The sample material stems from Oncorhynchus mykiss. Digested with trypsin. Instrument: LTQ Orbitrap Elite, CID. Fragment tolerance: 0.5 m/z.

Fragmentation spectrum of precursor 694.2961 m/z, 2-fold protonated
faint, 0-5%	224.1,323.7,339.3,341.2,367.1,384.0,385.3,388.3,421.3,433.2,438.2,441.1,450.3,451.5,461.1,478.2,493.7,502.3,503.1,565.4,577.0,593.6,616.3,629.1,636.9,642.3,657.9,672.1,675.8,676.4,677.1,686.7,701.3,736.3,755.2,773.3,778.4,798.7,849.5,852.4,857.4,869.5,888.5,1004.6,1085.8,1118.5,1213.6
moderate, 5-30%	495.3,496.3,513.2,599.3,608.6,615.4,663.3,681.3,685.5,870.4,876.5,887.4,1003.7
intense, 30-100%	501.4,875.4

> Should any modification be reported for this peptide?
No, none.

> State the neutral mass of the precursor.
A neutral mass of 1386.578 Da follows from (m/z − 1.00728) × 2.

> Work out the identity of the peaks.
367.1 b4-H2O
385.3 b4
495.3 b5-H2O
496.3 b5-NH3
501.4 y4
513.2 b5
608.6 y10++
615.4 y5
616.3 y5 13C
636.9 y11++
685.5 p-H2O++
773.3 b7
870.4 b8-NH3
875.4 y7
876.5 y7 13C
887.4 b8
888.5 b8 13C
1003.7 y8
1004.6 y8 13C
1118.5 y9
1213.6 b11

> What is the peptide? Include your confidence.
DGPDQPYNPNDR
Probability: 99%

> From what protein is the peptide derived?
Vitellogenin (vtg1, Q92093), residues 1134 to 1145 (other genes whose proteins hold it: 5).